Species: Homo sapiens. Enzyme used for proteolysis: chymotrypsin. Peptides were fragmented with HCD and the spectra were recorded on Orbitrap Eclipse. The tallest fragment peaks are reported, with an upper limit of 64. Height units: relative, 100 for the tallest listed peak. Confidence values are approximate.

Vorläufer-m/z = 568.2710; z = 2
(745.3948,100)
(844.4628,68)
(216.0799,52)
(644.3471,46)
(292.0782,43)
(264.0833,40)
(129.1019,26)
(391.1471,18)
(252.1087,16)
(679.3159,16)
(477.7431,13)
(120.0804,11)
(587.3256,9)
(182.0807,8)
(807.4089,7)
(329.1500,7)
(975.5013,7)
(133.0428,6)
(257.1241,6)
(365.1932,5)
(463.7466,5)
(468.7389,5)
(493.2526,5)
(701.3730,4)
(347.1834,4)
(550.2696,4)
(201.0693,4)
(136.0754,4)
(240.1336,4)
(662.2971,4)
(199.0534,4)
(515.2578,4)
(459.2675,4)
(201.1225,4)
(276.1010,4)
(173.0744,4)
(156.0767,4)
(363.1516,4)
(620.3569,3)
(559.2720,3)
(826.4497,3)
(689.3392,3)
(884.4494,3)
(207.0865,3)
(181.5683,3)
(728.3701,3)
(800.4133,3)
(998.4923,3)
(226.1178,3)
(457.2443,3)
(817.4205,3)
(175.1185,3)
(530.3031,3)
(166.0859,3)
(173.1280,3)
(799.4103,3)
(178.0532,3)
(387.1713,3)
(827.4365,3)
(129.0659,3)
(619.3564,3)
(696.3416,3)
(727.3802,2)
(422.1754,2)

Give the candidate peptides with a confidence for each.
C(+57.02)MVTGGANLGR (0.99)

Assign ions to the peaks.
| m/z | ion |
|---|---|
| 129.07 | internal GA |
| 133.04 | a1 |
| 173.13 | internal VT-CO |
| 175.12 | y1 |
| 201.12 | internal VT |
| 264.08 | a2 |
| 292.08 | b2 |
| 363.15 | a3 |
| 391.15 | b3 |
| 459.27 | y4 |
| 530.30 | y5 |
| 587.33 | y6 |
| 644.35 | y7 |
| 727.38 | y8-H2O |
| 728.37 | y8-NH3 |
| 745.39 | y8 |
| 826.45 | y9-H2O |
| 827.44 | y9-NH3 |
| 844.46 | y9 |
| 975.50 | y10 |

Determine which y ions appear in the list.
y1, y4, y5, y6, y7, y8, y9 and y10.